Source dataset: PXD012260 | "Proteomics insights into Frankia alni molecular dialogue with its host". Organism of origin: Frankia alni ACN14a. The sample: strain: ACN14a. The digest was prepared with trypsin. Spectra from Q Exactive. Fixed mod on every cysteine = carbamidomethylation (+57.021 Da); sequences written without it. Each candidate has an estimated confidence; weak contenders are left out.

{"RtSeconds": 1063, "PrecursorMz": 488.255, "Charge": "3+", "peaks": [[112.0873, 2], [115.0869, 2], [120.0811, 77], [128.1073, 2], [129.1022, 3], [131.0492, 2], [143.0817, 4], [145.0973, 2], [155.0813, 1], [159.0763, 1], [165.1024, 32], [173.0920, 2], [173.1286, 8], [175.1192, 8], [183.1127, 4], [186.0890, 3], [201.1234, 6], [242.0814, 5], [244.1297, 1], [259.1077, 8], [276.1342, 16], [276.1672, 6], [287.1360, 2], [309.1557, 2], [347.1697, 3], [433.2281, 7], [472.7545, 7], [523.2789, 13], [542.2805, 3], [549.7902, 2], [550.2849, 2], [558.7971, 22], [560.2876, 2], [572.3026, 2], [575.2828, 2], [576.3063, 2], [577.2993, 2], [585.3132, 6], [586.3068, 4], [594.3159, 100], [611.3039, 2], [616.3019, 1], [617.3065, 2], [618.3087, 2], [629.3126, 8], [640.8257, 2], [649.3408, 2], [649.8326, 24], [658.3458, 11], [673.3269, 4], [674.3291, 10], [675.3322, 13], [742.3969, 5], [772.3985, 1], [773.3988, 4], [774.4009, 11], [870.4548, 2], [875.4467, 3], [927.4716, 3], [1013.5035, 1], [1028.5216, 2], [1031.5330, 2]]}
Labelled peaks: 175.12: y1 +R; 472.75: y8++; 523.28: y9++ +T; 558.80: y10++ +A; 594.32: y11++ +A; 658.35: y12++ +Q; 276.13: b2 +FQ; 347.17: b3 +A; 542.28: y4-NH3; 629.31: y5-NH3; 742.40: y6-NH3; 870.45: y7-NH3; 927.47: y8-NH3; 1028.52: y9-NH3; 549.79: y10-H2O++; 550.28: y10-NH3++; 585.31: y11-H2O++; 649.34: y12-H2O++; 649.83: y12-NH3++; 259.11: b2-NH3; 115.09: internal AA-CO; 143.08: internal AA; 145.10: internal AT-CO; 155.08: internal AT-H2O; 159.08: internal TG; 173.09: internal AT; 173.13: internal LS-CO; 183.11: internal LS-H2O; 186.09: internal GQ; 201.12: internal LS; 244.13: internal AAT; 287.14: internal TGQ; 112.09: immonium R-NH3; 120.08: immonium F
Hits:
  FQAATGQLSNNRR (prob. 0.99)
PTMs: none
Explained intensity: 73%
Cleavages seen: 6 of 12
Protein: Large ribosomal subunit protein uL29 (rpmC, Q0RRR3)
Protein positions: 34-46
Observed mass: 1461.743 Da
Order not shown by the fragments: G6-R12